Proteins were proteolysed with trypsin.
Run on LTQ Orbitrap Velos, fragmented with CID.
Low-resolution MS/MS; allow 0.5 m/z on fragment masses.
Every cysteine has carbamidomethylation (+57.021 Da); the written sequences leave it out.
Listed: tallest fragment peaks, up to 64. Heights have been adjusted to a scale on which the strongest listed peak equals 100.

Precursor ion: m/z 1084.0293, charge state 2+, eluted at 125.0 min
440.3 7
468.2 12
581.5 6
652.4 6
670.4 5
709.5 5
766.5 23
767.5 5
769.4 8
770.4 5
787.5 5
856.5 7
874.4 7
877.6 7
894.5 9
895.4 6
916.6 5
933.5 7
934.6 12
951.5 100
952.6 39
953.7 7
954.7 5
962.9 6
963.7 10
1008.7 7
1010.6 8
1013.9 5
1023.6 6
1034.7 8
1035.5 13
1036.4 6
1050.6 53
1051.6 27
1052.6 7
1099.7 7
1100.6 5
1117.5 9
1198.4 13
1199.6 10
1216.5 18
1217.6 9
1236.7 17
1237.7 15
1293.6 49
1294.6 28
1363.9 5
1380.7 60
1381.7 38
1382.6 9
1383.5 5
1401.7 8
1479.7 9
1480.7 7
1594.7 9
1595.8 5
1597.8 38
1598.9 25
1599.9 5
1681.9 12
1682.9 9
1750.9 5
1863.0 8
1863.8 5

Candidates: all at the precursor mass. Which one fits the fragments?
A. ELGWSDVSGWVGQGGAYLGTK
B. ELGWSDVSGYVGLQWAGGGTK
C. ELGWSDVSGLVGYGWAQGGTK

Option: A; peptide: ELGWSDVSGWVGQGGAYLGTK. Count of matched b and y ions: 21 for A, 12 for B and 12 for C.

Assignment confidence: 0.99
Fragment ions: 581.5 = y5, 652.4 = y6, 709.5 = y7, 766.5 = y8, 894.5 = y9, 951.5 = y10, 1050.6 = y11, 1236.7 = y12, 1293.6 = y13, 1380.7 = y14, 1479.7 = y15, 1594.7 = y16, 1681.9 = y17, 934.6 = y18++, 787.5 = b7, 874.4 = b8, 1117.5 = b10, 1216.5 = b11, 1401.7 = b13, 1863.0 = b18, 877.6 = y9-NH3, 933.5 = y10-H2O, 1010.6 = y20-H2O++, 468.2 = b4-H2O, 670.4 = b6-H2O, 769.4 = b7-H2O, 856.5 = b8-H2O, 1099.7 = b10-H2O, 1198.4 = b11-H2O, 767.5 = y8 M+1, 895.4 = y9 M+1, 952.6 = y10 M+1, 1051.6 = y11 M+1, 1100.6 = b10-H2O M+1, 1199.6 = b11-H2O M+1, 1217.6 = b11 M+1, 1237.7 = y12 M+1, 1294.6 = y13 M+1, 1381.7 = y14 M+1, 1480.7 = y15 M+1, 1595.8 = y16 M+1, 1682.9 = y17 M+1, 1863.8 = b18 M+1